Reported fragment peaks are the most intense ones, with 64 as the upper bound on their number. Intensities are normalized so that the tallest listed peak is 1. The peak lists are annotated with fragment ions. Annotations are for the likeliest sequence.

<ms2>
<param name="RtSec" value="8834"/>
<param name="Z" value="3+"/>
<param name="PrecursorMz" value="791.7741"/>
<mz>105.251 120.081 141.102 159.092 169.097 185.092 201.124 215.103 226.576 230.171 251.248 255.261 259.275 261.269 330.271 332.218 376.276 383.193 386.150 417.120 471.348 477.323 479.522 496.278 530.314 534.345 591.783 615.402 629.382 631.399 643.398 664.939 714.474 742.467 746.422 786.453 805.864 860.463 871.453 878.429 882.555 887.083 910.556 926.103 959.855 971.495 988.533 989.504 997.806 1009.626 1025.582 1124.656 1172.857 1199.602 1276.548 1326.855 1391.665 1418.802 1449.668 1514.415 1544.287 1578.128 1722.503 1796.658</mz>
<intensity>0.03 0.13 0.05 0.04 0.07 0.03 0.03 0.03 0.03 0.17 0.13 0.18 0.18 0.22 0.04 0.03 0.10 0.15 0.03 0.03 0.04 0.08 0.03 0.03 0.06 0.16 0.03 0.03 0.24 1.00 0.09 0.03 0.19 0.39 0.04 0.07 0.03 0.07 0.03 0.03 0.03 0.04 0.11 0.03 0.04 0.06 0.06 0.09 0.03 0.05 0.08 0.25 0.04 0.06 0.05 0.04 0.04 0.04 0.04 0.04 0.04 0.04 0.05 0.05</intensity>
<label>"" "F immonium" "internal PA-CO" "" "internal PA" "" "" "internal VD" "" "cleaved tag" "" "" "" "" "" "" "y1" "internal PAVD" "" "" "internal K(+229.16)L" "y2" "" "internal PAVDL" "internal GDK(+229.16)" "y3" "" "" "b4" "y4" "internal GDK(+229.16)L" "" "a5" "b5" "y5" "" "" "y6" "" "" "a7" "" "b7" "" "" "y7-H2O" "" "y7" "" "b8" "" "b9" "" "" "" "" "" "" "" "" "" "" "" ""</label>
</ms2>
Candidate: VGDK(+229.16)LPAVDLFENDPGTK(+229.16) (99%)
PTMs: a TMT 6/10/11-plex tag on K4 and a TMT 6/10/11-plex tag on K18
Formula: C101[13C]8H175N23[15N]2O33
Calculated mass: 2372.2993 Da
Intensity explained: 64%
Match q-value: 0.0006
Protein match: Peroxiredoxin-5 (MGAL_10B088510, A0A8B6GKK6)
Position in protein: 36-53
Taxon: Mytilus galloprovincialis
Observed mass: 2372.300 Da
Residues the ladder does not order: V1-K4, P6-A7, L10-F11

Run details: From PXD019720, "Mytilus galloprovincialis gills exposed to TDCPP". The sample was sourced from Mytilus galloprovincialis. Sample conditions: run type: fraction series; material: gills; mixed conditions: control, solvent control (acetone) and TDCPP 10 µg/L at 7 and 28 days; extract: high pH reversed-phase peptide fraction; fraction: fraction 3. Proteolytic enzyme: trypsin. Instrument used: LTQ Orbitrap Elite.